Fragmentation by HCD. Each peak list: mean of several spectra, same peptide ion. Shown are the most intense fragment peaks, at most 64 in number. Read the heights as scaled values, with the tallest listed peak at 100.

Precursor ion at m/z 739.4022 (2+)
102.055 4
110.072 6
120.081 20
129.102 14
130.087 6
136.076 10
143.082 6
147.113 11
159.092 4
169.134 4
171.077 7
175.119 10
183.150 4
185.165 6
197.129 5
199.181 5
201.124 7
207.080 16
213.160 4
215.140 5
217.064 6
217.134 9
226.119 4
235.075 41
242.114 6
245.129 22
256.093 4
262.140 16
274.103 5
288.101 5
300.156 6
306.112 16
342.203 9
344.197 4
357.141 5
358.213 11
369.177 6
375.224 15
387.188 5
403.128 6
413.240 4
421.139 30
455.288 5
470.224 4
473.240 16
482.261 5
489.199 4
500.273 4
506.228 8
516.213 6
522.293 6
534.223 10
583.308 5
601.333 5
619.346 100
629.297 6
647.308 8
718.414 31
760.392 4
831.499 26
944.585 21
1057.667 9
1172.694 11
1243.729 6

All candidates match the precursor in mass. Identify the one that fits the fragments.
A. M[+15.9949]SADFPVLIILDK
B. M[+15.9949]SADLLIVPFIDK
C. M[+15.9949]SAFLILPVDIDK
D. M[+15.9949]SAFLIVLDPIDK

B, peptide M[+15.9949]SADLLIVPFIDK. Matched b and y ions per candidate: 9 for A, 17 for B, 7 for C and 7 for D.

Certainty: near certain
Matched peaks: Imm-F = 120.081; y1-H2O = 129.102; y1-NH3 = 130.087; y1 = 147.113; internal VP-CO = 169.134; b2-CH4SO = 171.077; internal IV-CO = 185.165; internal VP = 197.129; a2 = 207.080; internal IV = 213.160; b2-H2O = 217.064; internal PF-CO = 217.134; b2 = 235.075; b3-CH4SO = 242.114; internal PF = 245.129; internal SAD-H2O = 256.093; y2 = 262.140; internal SAD = 274.103; b3-H2O = 288.101; internal ADL = 300.156; b3 = 306.112; internal DLL = 342.203; internal VPF = 344.197; b4-CH4SO = 357.141; internal PFI = 358.213; y3 = 375.224; internal SADL = 387.188; b4-H2O = 403.128; internal ADLL = 413.240; b4 = 421.139; internal DLLI = 455.288; b5-CH4SO = 470.224; internal PFID = 473.240; a5 = 506.228; b5-H2O = 516.213; y4 = 522.293; b5 = 534.223; b6-CH4SO = 583.308; y5-H2O = 601.333; y5 = 619.346; b6-H2O = 629.297; b6 = 647.308; y6 = 718.414; b7 = 760.392; y7 = 831.499; y8 = 944.585; y9 = 1057.667; y10 = 1172.694; y11 = 1243.729